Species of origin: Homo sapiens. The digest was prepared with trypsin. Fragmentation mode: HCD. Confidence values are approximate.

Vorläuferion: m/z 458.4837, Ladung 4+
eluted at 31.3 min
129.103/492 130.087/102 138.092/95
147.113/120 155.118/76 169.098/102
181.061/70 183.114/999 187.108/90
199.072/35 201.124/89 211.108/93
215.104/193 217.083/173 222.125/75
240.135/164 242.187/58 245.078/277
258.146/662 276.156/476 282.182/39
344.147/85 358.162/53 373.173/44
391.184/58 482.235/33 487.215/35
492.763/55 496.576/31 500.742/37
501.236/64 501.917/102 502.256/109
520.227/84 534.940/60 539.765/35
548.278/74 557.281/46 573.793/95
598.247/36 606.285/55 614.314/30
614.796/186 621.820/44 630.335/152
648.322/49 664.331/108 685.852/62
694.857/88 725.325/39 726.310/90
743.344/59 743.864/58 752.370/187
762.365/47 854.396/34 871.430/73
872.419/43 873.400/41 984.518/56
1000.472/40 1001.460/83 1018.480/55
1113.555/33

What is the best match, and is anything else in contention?
EVVDELKQQNKEDEK - very strong, 99%

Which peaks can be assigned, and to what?
y1-H2O at 129.103; y1-NH3 at 130.087; y1 at 147.113; int(VD-CO) at 187.108; a2 at 201.124; b2-H2O at 211.108; int(VD) at 215.104; int(DE-CO) at 217.083; int(LK) at 242.187; int(DE) at 245.078; y2-H2O at 258.146; y2 at 276.156; int(VDE) at 344.147; int(DEL) at 358.162; y3-H2O at 373.173; y3 at 391.184; int(NKED) at 487.215; y8-H2O++ at 500.742; y8-NH3++ at 501.236; y12+++ at 501.917; y4 at 520.227; y13+++ at 534.940; y9++ at 573.793; y10-NH3++ at 621.820; y10++ at 630.335; y5 at 648.322; y11-H2O++ at 685.852; y11++ at 694.857; y12-NH3++ at 743.864; y12++ at 752.370; y6 at 762.365; y7-H2O at 872.419; y7-NH3 at 873.400; y8-H2O at 1000.472; y8-NH3 at 1001.460; y8 at 1018.480

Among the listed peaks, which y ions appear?
y1, y2, y3, y4, y5, y6, y8, y9, y10, y11, y12 and y13.

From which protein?
EPM2A-interacting protein 1 (EPM2AIP1, Q7L775), residues 439 to 453.

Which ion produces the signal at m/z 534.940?
You are looking at y13+++ at m/z 534.940, which corresponds to the last 13 residues (VDELKQQNKEDEK), charge 3+.